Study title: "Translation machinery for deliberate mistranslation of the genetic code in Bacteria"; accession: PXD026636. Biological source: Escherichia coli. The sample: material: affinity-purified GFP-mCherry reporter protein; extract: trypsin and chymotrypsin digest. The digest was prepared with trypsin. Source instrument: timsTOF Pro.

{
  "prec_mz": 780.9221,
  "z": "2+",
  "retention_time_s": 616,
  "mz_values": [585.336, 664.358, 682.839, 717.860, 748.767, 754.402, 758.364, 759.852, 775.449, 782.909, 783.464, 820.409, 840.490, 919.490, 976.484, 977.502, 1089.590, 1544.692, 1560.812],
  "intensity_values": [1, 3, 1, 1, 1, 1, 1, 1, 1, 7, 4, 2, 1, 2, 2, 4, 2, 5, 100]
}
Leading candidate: SKQQIGVVGMAVMGR, probability 0.90
PTMs: none; Chemical formula: C65H117N21O19S2; Precursor error: +1.3 ppm; Explained intensity: 6%; Protein: 6-phosphogluconate dehydrogenase, decarboxylating (gnd, P00350); Taxon: Escherichia coli; Observed mass: 1559.830 Da; Residues whose order the peaks leave open: S1-Q4, G9-R15
Peak identities: 585.336 (b5+) | 820.409 (y8+) | 840.490 (b8+) | 919.490 (y9+) | 1089.590 (y11+)